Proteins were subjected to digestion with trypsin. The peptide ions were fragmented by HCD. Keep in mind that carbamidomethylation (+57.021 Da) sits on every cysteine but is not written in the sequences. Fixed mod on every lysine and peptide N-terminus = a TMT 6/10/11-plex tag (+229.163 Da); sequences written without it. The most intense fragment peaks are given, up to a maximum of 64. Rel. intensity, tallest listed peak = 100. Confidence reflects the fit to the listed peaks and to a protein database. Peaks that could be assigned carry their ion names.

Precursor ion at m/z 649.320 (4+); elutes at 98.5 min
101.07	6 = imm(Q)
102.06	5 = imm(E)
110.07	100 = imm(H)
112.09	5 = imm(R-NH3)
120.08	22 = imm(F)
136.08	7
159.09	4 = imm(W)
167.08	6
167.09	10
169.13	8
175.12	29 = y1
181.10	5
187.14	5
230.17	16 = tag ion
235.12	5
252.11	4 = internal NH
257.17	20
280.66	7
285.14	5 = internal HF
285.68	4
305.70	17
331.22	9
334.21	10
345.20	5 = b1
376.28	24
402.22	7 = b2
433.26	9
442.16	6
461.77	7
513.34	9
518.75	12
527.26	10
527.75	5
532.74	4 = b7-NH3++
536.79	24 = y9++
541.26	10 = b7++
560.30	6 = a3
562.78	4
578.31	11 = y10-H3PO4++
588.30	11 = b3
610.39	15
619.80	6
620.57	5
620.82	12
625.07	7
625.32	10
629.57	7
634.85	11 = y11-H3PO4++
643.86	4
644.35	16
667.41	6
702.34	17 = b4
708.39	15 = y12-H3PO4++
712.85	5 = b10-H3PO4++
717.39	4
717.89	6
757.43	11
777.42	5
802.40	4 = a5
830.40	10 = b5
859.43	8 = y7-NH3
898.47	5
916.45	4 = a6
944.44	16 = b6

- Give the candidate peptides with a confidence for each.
  DGWNQNHFIT(+79.97)PVSTLERDR
How sure: secure, 99%

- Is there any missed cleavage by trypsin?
  Missed after R17; count 1.

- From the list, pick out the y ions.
  y1 and y9.

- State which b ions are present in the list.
  b1, b2, b3, b4, b5, b6 and b7.

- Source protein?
  Plakophilin-4 (Pkp4, Q68FH0), residues 1003 to 1021.